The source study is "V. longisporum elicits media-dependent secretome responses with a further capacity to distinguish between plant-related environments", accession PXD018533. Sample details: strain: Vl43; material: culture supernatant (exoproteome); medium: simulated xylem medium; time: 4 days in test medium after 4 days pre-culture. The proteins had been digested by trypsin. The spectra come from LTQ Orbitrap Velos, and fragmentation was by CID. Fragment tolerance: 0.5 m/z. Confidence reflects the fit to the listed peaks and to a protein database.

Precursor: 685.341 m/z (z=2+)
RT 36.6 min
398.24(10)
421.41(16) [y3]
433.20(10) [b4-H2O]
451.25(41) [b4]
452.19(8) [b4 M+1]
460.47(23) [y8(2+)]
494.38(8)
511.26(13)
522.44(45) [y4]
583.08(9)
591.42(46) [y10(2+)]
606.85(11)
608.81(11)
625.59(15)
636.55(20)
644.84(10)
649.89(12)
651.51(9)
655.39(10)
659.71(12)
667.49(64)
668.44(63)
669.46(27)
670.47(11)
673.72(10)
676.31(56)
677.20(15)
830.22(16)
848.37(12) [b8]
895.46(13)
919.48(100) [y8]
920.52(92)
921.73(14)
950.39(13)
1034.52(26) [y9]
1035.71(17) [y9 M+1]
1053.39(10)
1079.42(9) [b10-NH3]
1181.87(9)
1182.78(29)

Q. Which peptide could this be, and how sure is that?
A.
1) STFDPQTATFVR 99%

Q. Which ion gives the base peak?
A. The ion y8 accounts for m/z 919.48: the last 8 residues (PQTATFVR), charge 1+.

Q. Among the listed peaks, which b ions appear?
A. b4 and b8.

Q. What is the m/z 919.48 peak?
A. mz=919.48; ion=y8; description=the last 8 residues (PQTATFVR), charge 1+